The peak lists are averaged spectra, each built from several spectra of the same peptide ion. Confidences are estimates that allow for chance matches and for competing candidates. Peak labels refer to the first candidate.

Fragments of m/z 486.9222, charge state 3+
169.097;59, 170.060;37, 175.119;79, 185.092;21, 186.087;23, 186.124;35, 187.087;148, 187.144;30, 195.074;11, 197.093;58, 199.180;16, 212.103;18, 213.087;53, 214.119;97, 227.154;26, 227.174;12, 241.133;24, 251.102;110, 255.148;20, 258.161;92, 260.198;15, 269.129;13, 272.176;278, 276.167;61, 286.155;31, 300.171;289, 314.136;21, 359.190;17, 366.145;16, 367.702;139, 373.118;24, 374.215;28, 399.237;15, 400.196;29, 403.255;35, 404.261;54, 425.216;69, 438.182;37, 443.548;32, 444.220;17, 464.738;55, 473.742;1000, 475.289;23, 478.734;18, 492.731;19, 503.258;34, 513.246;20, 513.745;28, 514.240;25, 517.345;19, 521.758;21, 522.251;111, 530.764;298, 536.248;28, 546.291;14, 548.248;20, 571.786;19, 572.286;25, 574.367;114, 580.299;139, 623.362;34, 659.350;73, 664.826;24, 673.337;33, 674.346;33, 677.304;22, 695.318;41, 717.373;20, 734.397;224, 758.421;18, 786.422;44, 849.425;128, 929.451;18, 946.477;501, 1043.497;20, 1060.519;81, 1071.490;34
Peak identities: 175.119 -> y1 +R | 276.167 -> y2 +T | 404.261 -> y3 +K | 517.345 -> y4 +L | 574.367 -> y5 +G | 734.397 -> y6 +C[+57.0215] | 367.702 -> y6++ | 849.425 -> y7 +D | 425.216 -> y7++ | 946.477 -> y8 +P | 473.742 -> y8++ | 1060.519 -> y9 +N | 530.764 -> y9++ | 580.299 -> y10++ +V | 673.337 -> y11++ +W | 300.171 -> b2 +LW | 399.237 -> b3 +V | 717.373 -> y6-NH3 | 359.190 -> y6-NH3++ | 929.451 -> y8-NH3 | 464.738 -> y8-H2O++ | 1043.497 -> y9-NH3 | 521.758 -> y9-H2O++ | 522.251 -> y9-NH3++ | 571.786 -> y10-NH3++ | 664.826 -> y11-NH3++ | 272.176 -> a2 | 185.092 -> PD-CO internal | 186.124 -> VN-CO internal | 212.103 -> NP internal | 213.087 -> PD internal | 214.119 -> VN internal | 258.161 -> WV-CO internal | 286.155 -> WV internal | 373.118 -> PDC[+57.0215] internal | 400.196 -> WVN internal | 572.286 -> y10-NH3++ iso1
Peptide: LWVNPDC[+57.0215]GLKTR - 99%
Calculated monoisotopic mass: 1457.7449 Da; Share of listed intensity explained: 76%; Backbone bonds with an ion: 11 of 11; Taxon: Escherichia coli; Stretches of unproven order: none

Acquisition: Origin (species): Escherichia coli. Ions fragmented via HCD.